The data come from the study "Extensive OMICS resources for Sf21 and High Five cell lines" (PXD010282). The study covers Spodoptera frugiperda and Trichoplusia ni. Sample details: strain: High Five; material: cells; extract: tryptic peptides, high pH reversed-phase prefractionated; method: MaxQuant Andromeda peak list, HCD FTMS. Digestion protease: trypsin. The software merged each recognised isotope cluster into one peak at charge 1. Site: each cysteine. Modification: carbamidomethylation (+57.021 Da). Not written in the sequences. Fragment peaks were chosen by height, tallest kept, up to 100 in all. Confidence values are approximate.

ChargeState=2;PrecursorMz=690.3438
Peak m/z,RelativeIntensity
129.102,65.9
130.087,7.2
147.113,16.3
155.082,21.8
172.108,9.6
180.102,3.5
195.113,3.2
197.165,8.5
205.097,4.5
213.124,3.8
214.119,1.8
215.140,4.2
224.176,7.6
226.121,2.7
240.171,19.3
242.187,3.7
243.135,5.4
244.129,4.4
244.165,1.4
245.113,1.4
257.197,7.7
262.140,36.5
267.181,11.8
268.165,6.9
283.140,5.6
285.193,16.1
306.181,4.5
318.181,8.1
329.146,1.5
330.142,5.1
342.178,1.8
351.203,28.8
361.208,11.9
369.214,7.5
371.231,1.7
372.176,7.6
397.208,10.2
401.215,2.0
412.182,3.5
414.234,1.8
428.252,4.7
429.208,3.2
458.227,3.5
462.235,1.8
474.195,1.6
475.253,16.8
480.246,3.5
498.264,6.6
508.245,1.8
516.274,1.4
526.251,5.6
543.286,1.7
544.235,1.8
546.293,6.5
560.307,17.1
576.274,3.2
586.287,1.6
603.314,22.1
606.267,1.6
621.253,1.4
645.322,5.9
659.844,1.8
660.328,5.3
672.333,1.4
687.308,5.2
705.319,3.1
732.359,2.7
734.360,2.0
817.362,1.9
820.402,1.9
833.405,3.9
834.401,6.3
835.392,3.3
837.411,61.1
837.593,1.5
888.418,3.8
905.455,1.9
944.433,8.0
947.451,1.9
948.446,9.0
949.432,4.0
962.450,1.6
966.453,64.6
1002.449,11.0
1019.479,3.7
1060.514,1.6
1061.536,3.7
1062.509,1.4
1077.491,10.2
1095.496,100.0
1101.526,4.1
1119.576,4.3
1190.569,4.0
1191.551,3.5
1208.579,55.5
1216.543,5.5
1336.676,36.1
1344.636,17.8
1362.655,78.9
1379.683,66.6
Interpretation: (carb)-KIEEFSGANVDK (good, 90%)
Precursor error: +0.1 ppm
Backbone bonds with an ion: 10 of 11
Observed mass: 1378.673 Da
Order not fixed by the main ion series: F5-S6
Matched peaks: y1 at 147.113, y2 at 262.140, y3 at 361.208, y4 at 475.253, y5 at 546.293, y6 at 603.314, y8 at 837.411, y9 at 966.453, y10 at 1095.496, y11 at 1208.579, b1 at 172.108, b2 at 285.193, b3 at 414.234, b7 at 834.401, b9 at 1019.479, y1-H2O at 129.102, y1-NH3 at 130.087, y2-H2O at 244.129, y2-NH3 at 245.113, y4-NH3 at 458.227, y6-NH3 at 586.287, y9-H2O at 948.446, y9-NH3 at 949.432, y10-H2O at 1077.491, y11-H2O at 1190.569, y11-NH3 at 1191.551, b2-H2O at 267.181, b2-NH3 at 268.165, b3-NH3 at 397.208, b4-NH3 at 526.251, b5-H2O at 672.333, b8-NH3 at 888.418, b9-NH3 at 1002.449, b10-NH3 at 1101.526, b11-NH3 at 1216.543, a2 at 257.197, precursor at 1379.683, NV internal at 214.119, IE-CO internal at 215.140, IE internal at 243.135, NVD internal at 329.146, SGAN internal at 330.142, GANV internal at 342.178, IEE internal at 372.176